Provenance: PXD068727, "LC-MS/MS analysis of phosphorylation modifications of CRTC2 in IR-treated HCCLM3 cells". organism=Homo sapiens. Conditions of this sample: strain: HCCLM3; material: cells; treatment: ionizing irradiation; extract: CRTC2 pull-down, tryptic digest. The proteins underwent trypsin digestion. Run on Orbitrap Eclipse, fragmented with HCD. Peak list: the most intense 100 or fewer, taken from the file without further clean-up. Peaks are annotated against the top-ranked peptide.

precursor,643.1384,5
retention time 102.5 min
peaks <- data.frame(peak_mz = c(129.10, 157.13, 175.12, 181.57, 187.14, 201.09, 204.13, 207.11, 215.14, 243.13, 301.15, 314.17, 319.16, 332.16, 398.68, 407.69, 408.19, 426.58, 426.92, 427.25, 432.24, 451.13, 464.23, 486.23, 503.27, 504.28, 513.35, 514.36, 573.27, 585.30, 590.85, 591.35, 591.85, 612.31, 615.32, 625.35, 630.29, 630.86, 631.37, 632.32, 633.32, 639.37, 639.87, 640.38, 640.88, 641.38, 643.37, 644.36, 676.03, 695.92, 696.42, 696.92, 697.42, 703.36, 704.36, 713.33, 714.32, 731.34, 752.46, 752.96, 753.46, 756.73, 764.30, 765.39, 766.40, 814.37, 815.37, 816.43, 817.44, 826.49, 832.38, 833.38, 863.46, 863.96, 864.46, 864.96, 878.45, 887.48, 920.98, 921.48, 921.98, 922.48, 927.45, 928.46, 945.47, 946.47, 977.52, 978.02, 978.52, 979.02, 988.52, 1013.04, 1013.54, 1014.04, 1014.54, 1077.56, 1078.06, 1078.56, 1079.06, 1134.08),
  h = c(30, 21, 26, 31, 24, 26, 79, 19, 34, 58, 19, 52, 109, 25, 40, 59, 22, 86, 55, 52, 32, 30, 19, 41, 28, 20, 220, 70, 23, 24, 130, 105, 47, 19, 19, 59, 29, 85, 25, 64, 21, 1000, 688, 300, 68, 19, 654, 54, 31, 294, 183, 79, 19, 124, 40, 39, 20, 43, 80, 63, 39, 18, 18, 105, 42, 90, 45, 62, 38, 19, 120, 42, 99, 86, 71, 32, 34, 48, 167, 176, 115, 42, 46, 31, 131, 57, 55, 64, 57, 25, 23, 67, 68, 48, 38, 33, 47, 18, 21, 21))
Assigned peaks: {"175.12": "y1", "187.14": "internal TL-CO", "201.09": "internal EA", "215.14": "internal TL", "243.13": "internal LE", "301.15": "b3", "314.17": "internal LEA", "407.69": "b9-H2O^2+", "408.19": "b9-H2O^2+ 13C", "426.58": "y11^3+", "426.92": "y11^3+ 13C", "427.25": "y11^3+ 13C2", "451.13": "internal LDC(cys)", "464.23": "b10-H2O^2+", "486.23": "b5", "513.35": "y4", "514.36": "y4 13C", "573.27": "b6", "585.30": "b12-H2O^2+", "590.85": "y10^2+", "591.35": "y10^2+ 13C", "591.85": "y10^2+ 13C2", "630.29": "b7", "630.86": "y11-NH3^2+", "631.37": "y11-NH3^2+ 13C", "639.37": "y11^2+", "639.87": "y11^2+ 13C", "640.38": "y11^2+ 13C2", "640.88": "y11^2+ 13C3", "695.92": "y12^2+", "696.42": "y12^2+ 13C", "696.92": "y12^2+ 13C2", "697.42": "y12^2+ 13C3", "713.33": "b8-H2O", "731.34": "b8", "752.46": "y13^2+", "752.96": "y13^2+ 13C", "753.46": "y13^2+ 13C2", "814.37": "b9-H2O", "815.37": "b9-H2O 13C", "826.49": "y7", "832.38": "b9", "833.38": "b9 13C", "863.46": "y14^2+", "863.96": "y14^2+ 13C", "864.46": "y14^2+ 13C2", "864.96": "y14^2+ 13C3", "920.98": "y15^2+", "921.48": "y15^2+ 13C", "921.98": "y15^2+ 13C2", "922.48": "y15^2+ 13C3", "927.45": "b10-H2O", "928.46": "b10-H2O 13C", "945.47": "b10", "946.47": "b10 13C", "977.52": "y16^2+", "978.02": "y16^2+ 13C", "1013.04": "y17^2+", "1013.54": "y17^2+ 13C", "1014.04": "y17^2+ 13C2", "1014.54": "y17^2+ 13C3", "1077.56": "y18^2+", "1078.06": "y18^2+ 13C", "1078.56": "y18^2+ 13C2", "1079.06": "y18^2+ 13C3"}
Peptide call: KDGNASGTTLLEALDC(cys)ILPPTRPTDKPLR 90%
Theoretical neutral mass: 3210.6377 Da | Explained intensity: 75% | Bonds covered: 19 of 28 | Observed mass: 3210.656 Da | Stretches of unproven order: K1-G3, N4-A5, P20-R22, P23-D25, K26-L28